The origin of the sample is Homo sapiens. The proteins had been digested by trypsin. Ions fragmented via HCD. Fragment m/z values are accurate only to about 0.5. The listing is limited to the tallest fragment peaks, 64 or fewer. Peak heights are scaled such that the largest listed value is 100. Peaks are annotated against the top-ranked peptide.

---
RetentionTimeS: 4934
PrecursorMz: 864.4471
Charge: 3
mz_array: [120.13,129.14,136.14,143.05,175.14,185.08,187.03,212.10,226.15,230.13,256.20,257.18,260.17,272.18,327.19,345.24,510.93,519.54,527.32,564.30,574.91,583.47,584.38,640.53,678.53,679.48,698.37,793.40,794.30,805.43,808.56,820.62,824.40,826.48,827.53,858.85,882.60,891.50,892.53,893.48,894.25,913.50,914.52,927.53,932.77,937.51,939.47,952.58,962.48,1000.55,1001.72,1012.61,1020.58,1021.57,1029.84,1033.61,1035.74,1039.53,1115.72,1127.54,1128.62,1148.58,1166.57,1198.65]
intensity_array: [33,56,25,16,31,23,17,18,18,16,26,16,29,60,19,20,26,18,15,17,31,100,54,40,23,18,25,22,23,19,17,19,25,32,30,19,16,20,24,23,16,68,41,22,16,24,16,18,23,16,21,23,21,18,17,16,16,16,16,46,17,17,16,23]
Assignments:
175.14 y1
272.18 y2
564.30 y10(2+)
583.47 y5
640.53 b11(2+)
698.37 y6
824.40 b7
826.48 y7
913.50 y8
914.52 y8 13C
937.51 b8
1012.61 y9
1020.58 b9-H2O
1127.54 y10
1128.62 y10 13C
1148.58 b10-H2O
1166.57 b10
1198.65 y11
Best match: ITHEVDELTQIIADVSQDPTLPR via the M+1 peak (prob. 65%) / ITHEVDELTQ[+0.9840]IIADVSQDPTLPR (prob. 20%) / none of these (prob. 15%)
Deamidation and a 13C precursor both add about 1 Da.
Neutral mass: 2590.319 Da (M+1 peak)